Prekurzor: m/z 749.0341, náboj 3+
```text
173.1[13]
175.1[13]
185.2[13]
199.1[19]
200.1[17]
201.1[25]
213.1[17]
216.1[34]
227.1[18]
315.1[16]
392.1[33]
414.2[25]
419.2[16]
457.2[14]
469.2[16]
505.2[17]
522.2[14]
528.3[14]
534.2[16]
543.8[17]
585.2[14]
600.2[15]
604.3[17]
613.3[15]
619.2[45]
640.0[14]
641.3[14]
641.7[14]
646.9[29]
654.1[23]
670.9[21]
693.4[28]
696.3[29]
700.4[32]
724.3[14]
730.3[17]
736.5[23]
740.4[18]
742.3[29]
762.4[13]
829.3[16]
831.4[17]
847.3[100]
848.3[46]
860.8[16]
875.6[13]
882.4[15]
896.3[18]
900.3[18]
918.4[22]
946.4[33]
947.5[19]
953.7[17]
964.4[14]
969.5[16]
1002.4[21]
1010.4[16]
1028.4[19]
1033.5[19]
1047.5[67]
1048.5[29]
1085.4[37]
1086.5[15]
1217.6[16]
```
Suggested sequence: MM[+15.9949]LAHAASAQGITVVENIC[+57.0215]GR
Probability correct: 0.55
Other candidates: M[+15.9949]MLAHAASAQGITVVENIC[+57.0215]GR - 0.45
The site of the modification is ambiguous.
From protein: Dihydrolipoyl dehydrogenase (Tery_3171, Q10ZM5)
Location: 328-348
Peak assignments (first sequence): y1+ 175.1; y3+ 392.1; y4+ 505.2; y5+ 619.2; y7+ 847.3; y8+ 946.4; y9+ 1047.5; y11+ 1217.6; b5+ 600.2; b7+ 742.3; b8+ 829.3; b9+ 900.3; b10+ 1028.4; b11+ 1085.4; y6-H2O+ 730.3; b7-H2O+ 724.3; b10-H2O+ 1010.4; b11-H2O++ 534.2; b13-H2O++ 641.3; b15-H2O++ 740.4; b18-H2O++ or y18-H2O++ 918.4; y7+ 13C 848.3; y8+ 13C 947.5; y9+ 13C 1048.5; b11+ 13C 1086.5

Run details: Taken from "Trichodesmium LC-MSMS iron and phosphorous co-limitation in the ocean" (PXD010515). The sample was sourced from Trichodesmium erythraeum IMS101. Trichodesmium erythraeum IMS101 was grown under replete, iron-limited, phosphorus-limited and Fe/P co-limited conditions. Cell lines had been selected under 380 or 750 ppm CO2 for about 7 years. The study compares label-free proteomes across nutrient and CO2 treatments with three biological replicates each. Sample conditions: strain: IMS101. Peptides were produced with trypsin as the protease. Data acquired on Orbitrap Fusion. MS2 resolution: low (0.5 m/z tolerance).